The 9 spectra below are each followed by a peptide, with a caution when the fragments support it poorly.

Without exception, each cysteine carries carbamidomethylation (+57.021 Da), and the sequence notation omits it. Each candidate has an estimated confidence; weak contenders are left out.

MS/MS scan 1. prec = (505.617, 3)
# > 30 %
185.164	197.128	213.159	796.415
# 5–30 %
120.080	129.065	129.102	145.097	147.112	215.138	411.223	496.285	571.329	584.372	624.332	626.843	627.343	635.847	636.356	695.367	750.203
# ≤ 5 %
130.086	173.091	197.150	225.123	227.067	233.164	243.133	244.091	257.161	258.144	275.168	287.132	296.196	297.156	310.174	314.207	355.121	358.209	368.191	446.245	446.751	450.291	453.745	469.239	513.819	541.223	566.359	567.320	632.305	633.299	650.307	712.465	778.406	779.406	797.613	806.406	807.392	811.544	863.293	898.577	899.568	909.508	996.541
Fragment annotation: 129.102 y1-18 | 215.138 a2 | 635.847 y11^2 | 147.112 y1 | 627.343 y11-17^2 | 584.372 y5 | 626.843 y11-18^2 | 571.329 y10^2 | 130.086 y1-17 | 712.465 y6 | 225.123 b2-18 | 258.144 y2-17 | 513.819 y9^2 | 257.161 y2-18 | 898.577 y8 | 275.168 y2 | 243.133 b2 | 811.544 y7
Hits: {"EIEDQSVKPVLQK with an M+2 precursor": "99%"}
Formula: C66H113N17O23; Protein match: Acyl-coenzyme A oxidase acox-3 (acox-3, Q20992)

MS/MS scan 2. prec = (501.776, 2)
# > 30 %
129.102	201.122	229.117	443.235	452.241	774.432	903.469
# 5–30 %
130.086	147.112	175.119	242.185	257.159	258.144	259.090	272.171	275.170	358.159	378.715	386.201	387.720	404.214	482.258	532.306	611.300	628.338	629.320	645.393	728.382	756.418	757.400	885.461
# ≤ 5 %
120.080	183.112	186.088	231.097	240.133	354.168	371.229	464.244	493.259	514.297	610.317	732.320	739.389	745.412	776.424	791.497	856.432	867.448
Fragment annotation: 201.122 a2 | 774.432 y6 | 229.117 b2 | 903.469 y7 | 129.102 y1-18 | 452.241 y7^2 | 443.235 y7-18^2 | 645.393 y5 | 532.306 y4 | 358.159 b3 | 147.112 y1 | 386.201 y3-18 | 404.214 y3 | 378.715 y6-18^2 | 885.461 y7-18 | 756.418 y6-18 | 275.170 y2 | 757.400 y6-17 | 258.144 y2-17 | 257.159 y2-18 | 387.720 y6^2 | 728.382 b6 | 130.086 y1-17 | 242.185 int. LK | 259.090 int. EE | 371.229 int. ELK | 856.432 b7 | 493.259 precursor-17^2 | 514.297 y4-18 | 231.097 int. EE-28
Hits: {"VEELKEQK": "99%"}
Formula: C43H75N11O16; Protein match: Vitellogenin-6 (vit-6, P18948); Cleavage: one end was not made by the enzyme

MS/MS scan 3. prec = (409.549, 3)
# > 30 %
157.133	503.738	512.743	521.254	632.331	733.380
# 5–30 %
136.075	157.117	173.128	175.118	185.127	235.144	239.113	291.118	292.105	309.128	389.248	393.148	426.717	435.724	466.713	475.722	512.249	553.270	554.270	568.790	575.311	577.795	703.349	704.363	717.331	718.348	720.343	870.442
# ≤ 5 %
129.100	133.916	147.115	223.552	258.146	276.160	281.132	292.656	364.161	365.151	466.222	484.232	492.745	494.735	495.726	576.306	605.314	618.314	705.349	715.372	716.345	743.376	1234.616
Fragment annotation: 157.133 a2 | 632.331 y6 | 733.380 y7 | 521.254 y10^2 | 512.743 y10-17^2 | 435.724 y8^2 | 426.717 y8-18^2 | 185.127 b2 | 512.249 y10-18^2 | 577.795 y11^2 | 175.118 y1 | 309.128 int. GNH | 389.248 y3 | 568.790 y11-18^2 | 870.442 y8 | 239.113 int. HT | 575.311 y5 | 492.745 y9^2 | 484.232 y9-17^2 | 715.372 y7-18 | 716.345 y7-17
Hits: {"ALGNHTGGEITR with an M+1 precursor": "99%"}
Formula: C50H84N18O18; Protein match: DNA-directed RNA polymerase I subunit RPA2 homolog (rpoa-2, Q27493)

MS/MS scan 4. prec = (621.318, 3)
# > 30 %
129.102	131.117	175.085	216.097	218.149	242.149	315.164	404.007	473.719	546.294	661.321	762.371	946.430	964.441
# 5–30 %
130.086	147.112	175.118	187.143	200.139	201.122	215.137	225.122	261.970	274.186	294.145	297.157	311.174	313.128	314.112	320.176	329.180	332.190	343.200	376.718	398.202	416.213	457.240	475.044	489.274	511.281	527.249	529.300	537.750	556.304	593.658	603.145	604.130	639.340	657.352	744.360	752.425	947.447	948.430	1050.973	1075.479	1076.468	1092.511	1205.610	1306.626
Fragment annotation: 762.371 y7 | 964.441 y8 | 661.321 y6 | 473.719 y8-18^2 | 242.149 b2 | 546.294 y5 | 946.430 y8-18 | 216.097 int. QS | 315.164 int. SQV | 639.340 b6-18 | 1092.511 y9 | 175.118 y1 | 1075.479 y9-17 | 537.750 y9-18^2 | 556.304 b5 | 457.240 b4 | 657.352 b6 | 329.180 b3 | 201.122 int. VT | 187.143 int. TL-28 | 752.425 b7-18 | 416.213 int. SQVT | 225.122 b2-17 | 274.186 y2 | 1306.626 y11 | 215.137 int. TL | 489.274 y4 | 311.174 b3-18 | 744.360 y7-18
Hits: {"LQSQVTLQW(ox)TDGNTVR": "90%"}
Formula: C79H128N24O28; Protein match: Vitellogenin-6 (vit-6, P18948)

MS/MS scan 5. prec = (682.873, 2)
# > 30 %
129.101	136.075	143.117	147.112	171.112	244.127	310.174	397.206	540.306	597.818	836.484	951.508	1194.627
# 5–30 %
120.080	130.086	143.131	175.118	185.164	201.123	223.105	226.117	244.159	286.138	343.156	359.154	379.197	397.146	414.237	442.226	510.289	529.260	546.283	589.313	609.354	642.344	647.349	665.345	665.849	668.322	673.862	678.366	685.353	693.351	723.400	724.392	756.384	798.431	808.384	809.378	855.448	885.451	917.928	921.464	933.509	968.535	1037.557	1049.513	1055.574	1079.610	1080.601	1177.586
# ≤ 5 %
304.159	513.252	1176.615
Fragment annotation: 143.117 a2 | 951.508 y8 | 129.101 y1-18 | 397.206 y3 | 597.818 y10^2 | 1194.627 y10 | 147.112 y1 | 136.075 Y immonium | 244.127 int. DK | 540.306 y9^2 | 310.174 y2 | 171.112 b2 | 836.484 y7 | 855.448 b8 | 723.400 y6 | 1079.610 y9 | 130.086 y1-17 | 510.289 y4 | 529.260 b5 | 756.384 b7 | 286.138 b3 | 968.535 b9 | 647.349 y11^2 | 673.862 precursor-18^2 | 642.344 b6 | 609.354 y5 | 359.154 int. DKD | 589.313 y10-17^2 | 933.509 y8-18 | 1037.557 b10-18 | 414.237 b4 | 1055.574 b10 | 442.226 int. DLNV | 201.123 int. IS | 379.197 y3-18 | 1176.615 y10-18
Hits: {"AVDKDLNVISYK": "99%"}
Formula: C61H101N15O20; Protein match: Probable coatomer subunit beta' (copb-2, Q20168); Cleavage: one end was not made by the enzyme

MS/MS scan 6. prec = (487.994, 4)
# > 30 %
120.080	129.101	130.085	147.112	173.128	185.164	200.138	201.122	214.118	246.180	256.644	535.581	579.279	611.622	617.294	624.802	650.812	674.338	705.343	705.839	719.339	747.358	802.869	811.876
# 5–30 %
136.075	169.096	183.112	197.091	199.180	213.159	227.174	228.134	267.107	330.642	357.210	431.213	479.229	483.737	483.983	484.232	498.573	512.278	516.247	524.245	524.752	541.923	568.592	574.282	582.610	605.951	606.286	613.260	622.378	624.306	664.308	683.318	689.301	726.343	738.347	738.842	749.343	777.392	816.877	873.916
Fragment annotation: 129.101 y1-18 | 147.112 y1 | 130.085 y1-17 | 256.644 y4^2 | 747.358 y13^2 | 811.876 y14^2 | 719.339 b13^2 | 802.869 y14-18^2 | 650.812 b12^2 | 617.294 y16^3 | 246.180 y2 | 579.279 y15^3 | 214.118 b2 | 568.592 b15^3 | 512.278 y4 | 738.842 y13-17^2 | 483.737 precursor-17^4 | 738.347 y13-18^2 | 498.573 y13^3 | 357.210 y3-18 | 197.091 b2-17
Hits: {"VNLEGHVLTIEGHHEVK with a calcium ion in place of two protons (+37.947 Da) (unlocalised)": "90%"}
Protein match: Stress-induced protein 1 (sip-1, Q20363)

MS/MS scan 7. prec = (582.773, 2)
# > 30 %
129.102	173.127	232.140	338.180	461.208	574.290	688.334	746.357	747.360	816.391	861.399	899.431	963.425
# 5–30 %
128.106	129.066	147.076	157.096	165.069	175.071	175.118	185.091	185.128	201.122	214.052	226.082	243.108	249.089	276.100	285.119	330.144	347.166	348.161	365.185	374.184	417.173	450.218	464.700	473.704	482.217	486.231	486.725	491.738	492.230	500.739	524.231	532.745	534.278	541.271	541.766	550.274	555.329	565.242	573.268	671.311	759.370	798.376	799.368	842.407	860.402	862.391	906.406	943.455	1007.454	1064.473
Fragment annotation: 747.360 y6 isotope | 746.357 y6 | 861.399 y7 isotope | 175.118 y1 | 860.402 y7 | 175.071 b2 | 147.076 a2 | 285.119 b3-18 | 417.173 b4
Hits: {"SSQNPSCLNR with an M+2 precursor": "65%"}

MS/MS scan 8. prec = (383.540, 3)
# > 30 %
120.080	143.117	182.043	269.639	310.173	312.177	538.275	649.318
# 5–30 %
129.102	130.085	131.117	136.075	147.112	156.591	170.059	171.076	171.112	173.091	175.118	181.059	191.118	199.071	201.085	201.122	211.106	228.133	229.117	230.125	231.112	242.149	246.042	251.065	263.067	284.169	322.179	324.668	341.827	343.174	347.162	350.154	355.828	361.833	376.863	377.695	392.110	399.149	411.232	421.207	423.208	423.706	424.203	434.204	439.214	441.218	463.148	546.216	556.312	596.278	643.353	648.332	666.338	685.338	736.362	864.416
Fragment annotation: 143.117 a2 | 649.318 y5 | 736.362 y6 | 136.075 Y immonium | 147.112 y1 | 129.102 y1-18 | 424.203 y7-17^2 | 171.112 b2 | 423.706 y7-18^2 | 130.085 y1-17 | 284.169 y2 | 864.416 y7
Hits: {"AVIQSYTTHK with an M+1 precursor": "70%"}

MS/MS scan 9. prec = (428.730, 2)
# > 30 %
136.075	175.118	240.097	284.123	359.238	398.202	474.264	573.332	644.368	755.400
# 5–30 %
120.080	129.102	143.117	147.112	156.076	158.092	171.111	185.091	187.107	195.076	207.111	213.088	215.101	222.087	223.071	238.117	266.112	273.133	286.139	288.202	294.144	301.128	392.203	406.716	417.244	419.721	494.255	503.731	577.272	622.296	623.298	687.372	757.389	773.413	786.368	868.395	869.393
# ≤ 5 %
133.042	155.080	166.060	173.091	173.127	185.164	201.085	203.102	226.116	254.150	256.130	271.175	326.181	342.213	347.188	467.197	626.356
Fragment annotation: 573.332 y5 | 284.123 b3 | 755.400 y7-18 | 474.264 y4 | 359.238 y3 | 175.118 y1 | 644.368 y6 | 213.088 b2 | 185.091 a2 | 266.112 b3-18 | 773.413 y7 | 187.107 int. VD-28 | 195.076 b2-18 | 143.117 int. AV-28 | 158.092 y1-17 | 288.202 y2 | 286.139 int. AVD | 215.101 int. VD | 419.721 precursor-18^2 | 171.111 int. AV | 271.175 y2-17 | 256.130 a3 | 342.213 y3-17 | 626.356 y6-18 | 173.091 int. EA-28 | 201.085 int. EA
Hits: {"T(-h2o)EAVDALR": "80%", "TE(-h2o)AVDALR": "10%"}

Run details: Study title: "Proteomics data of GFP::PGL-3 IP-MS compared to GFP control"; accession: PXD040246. The sample was obtained from Caenorhabditis elegans. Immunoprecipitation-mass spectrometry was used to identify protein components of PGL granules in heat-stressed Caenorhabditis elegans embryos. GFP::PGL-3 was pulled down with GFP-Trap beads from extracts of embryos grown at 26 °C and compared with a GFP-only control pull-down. Sample conditions: material: embryos; treatment: heat stress (26 °C); extract: GFP-Trap immunoprecipitation. Enzymatic digestion was performed using trypsin. MS2 spectra: HCD, acquired on Orbitrap Exploris 480.